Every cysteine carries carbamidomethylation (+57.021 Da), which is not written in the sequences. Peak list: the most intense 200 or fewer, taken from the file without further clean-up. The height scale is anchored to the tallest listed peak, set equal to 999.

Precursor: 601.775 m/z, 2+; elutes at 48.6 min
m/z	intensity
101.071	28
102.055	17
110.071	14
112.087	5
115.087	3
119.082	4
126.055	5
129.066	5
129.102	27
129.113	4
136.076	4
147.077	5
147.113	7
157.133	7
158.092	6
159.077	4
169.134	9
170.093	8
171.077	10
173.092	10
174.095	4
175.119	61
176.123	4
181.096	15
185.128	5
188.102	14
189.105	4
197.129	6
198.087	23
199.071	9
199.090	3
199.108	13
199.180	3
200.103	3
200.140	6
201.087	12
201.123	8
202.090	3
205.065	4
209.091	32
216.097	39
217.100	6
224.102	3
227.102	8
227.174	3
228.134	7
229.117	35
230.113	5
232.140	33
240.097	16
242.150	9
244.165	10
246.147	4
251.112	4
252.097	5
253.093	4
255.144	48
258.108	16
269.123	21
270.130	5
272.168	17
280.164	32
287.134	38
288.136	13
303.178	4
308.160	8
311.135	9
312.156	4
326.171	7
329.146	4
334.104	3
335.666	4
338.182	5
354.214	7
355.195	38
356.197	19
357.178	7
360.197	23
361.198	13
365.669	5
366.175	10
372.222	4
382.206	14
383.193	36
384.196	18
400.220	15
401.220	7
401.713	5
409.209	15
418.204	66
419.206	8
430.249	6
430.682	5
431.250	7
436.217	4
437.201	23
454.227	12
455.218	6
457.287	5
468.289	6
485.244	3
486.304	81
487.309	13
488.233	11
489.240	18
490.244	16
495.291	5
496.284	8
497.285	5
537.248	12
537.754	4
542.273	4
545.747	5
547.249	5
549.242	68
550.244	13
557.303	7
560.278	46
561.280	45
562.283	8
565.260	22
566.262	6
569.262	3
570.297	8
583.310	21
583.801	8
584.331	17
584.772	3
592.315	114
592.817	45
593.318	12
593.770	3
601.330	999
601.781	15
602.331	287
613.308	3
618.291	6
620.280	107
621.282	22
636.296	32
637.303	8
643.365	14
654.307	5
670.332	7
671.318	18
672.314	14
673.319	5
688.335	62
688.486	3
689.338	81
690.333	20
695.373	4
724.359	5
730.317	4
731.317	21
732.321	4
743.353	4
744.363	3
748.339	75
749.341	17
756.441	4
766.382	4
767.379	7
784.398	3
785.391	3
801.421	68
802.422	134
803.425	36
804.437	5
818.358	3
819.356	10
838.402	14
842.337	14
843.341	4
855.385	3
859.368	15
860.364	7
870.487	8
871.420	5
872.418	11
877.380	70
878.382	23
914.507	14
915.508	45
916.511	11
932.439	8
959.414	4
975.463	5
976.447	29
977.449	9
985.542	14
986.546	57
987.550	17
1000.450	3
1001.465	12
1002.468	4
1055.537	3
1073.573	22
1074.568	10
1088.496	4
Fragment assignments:
175.119,y1
232.140,y2
418.204,y4
549.242,y5
620.280,y6
748.339,y7
877.380,y8
976.447,y9
227.102,b2
326.171,b3
654.307,b6
158.092,y1-NH3
731.317,y7-NH3
365.669,y7-H2O(2+)
859.368,y8-H2O
430.682,y8-NH3(2+)
959.414,y9-NH3
209.091,b2-H2O
308.160,b3-H2O
437.201,b4-H2O
565.260,b5-H2O
636.296,b6-H2O
102.055,a1
199.108,a2
311.135,internal-EQA-H2O
329.146,internal-EQA
357.178,internal-VEQ
454.227,internal-PVEQ
101.071,immonium Q
112.087,immonium R-NH3
129.113,immonium R
176.123,y1 13C
419.206,y4 13C
550.244,y5 13C
566.262,b5-H2O 13C
621.282,y6 13C
637.303,b6-H2O 13C
732.321,y7-NH3 13C
749.341,y7 13C
860.364,y8-H2O 13C
878.382,y8 13C
977.449,y9 13C
Putative IDs:
  EPVEQAMGEGR, probability 99%
Elemental formula: C48H79N15O19S | Calculated mass: 1201.5397 Da | Intensity explained: 21% | Bonds covered: 8 of 10 | Neutral mass: 1201.535 Da | Order not shown by the fragments: E1-P2, G8-E9
Probably co-isolated: QSAILQAEGQR, 2+, precursor 600.82. Ions: b2 216.097, b3 287.134, y2 303.178, y3 360.197, b4 400.220, y4 489.240, y5 560.278, y6 688.335, y7 801.421, y8 914.507, y9 985.542

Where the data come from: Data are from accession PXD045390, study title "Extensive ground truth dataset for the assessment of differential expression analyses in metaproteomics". Peptides were produced with trypsin as the protease. For these measurements the instrument was Orbitrap Exploris 480 and fragmentation was done by HCD.